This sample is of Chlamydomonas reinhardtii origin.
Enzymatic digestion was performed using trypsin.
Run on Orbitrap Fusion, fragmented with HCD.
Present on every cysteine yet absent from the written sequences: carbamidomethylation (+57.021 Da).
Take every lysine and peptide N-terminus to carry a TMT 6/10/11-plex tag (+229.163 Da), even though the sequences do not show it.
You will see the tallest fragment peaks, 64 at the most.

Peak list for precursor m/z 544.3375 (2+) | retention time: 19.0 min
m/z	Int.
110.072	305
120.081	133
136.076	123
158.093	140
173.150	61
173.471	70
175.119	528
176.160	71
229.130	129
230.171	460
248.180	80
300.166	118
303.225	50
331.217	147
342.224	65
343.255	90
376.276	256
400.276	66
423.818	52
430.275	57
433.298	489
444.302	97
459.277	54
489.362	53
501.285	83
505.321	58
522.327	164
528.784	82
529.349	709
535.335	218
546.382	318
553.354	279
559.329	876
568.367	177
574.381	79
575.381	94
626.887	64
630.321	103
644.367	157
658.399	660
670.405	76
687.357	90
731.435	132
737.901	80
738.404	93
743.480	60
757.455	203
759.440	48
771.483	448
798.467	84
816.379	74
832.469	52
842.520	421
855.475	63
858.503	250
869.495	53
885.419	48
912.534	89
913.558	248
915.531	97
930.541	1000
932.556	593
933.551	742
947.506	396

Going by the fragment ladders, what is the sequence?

With m/z 544.3375 and charge 2+, the precursor has a neutral mass of 1086.660 Da.

Reading the y ions from the C-terminus, with water plus a proton (19.018) as the start:
y1 175.119: +156.101 = R
y? 430.275: +255.156 = a gap that could be R + V
y? 529.349: +99.074 = V
y? 644.367: +115.018 = D
y? 757.455: +113.088 = L/I
Between the last y ion and the whole peptide (MH+): 330.21 = T with the terminal +229.16

b series read N-terminus first; origin at a proton (1.007):
b1 331.217: +330.210 = T with the terminal +229.16
b2 444.302: +113.085 = L/I
b3 559.329: +115.027 = D
b4 658.399: +99.070 = V
b5 771.483: +113.084 = L/I
b6 842.520: +71.037 = A
b7 913.558: +71.038 = A
Delta (MH+ - H2O - last b): 156.10 = R

The match is TLDVIAAR (calculated mass 1086.660 Da). The masses do not tell L from I, so that choice is not read from the ladders.

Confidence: very strong, 99%
Fragment ions: b3 559.329 | y5 529.349 | b4 658.399 | y1 175.119 | intact tag 230.171 | b5 771.483 | b6 842.520 | b7 913.558 | parent-H2O++ 535.335 | y7 757.455 | y6 644.367 | b1 331.217 | y1-NH3 158.093 | y2-NH3 229.130 | y3-NH3 300.166 | b2 444.302 | y4 430.275 | a1 303.225